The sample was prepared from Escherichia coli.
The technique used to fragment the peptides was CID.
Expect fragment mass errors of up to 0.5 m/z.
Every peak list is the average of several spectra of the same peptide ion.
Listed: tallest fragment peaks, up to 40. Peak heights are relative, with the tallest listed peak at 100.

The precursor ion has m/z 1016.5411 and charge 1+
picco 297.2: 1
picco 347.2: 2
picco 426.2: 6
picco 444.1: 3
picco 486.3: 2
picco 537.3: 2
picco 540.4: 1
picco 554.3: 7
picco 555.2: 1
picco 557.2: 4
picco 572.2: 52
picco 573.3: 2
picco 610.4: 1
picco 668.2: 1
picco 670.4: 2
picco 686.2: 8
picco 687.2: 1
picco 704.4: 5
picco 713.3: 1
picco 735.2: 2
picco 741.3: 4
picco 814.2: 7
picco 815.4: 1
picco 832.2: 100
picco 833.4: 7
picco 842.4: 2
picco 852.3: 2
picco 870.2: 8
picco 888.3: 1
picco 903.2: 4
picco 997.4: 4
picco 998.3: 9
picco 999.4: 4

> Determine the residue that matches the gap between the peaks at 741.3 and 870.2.
The gap equals 128.9 and corresponds to glutamate (E), which has a residue mass of 129.0.

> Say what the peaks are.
[(572.2, "y5"), (735.2, "y6"), (832.2, "y7"), (741.3, "b7"), (870.2, "b8"), (852.3, "b8-H2O"), (998.3, "parent-H2O"), (573.3, "y5 iso1")]

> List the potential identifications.
1. IAPYPQAEK	98%

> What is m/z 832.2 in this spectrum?
The annotation at m/z 832.2 is y7, which stands for the last 7 residues (PYPQAEK), charge 1+.

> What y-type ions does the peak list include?
y5, y6 and y7.

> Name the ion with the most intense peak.
m/z 832.2 represents y7, namely the last 7 residues (PYPQAEK), charge 1+.

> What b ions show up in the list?
b7 and b8.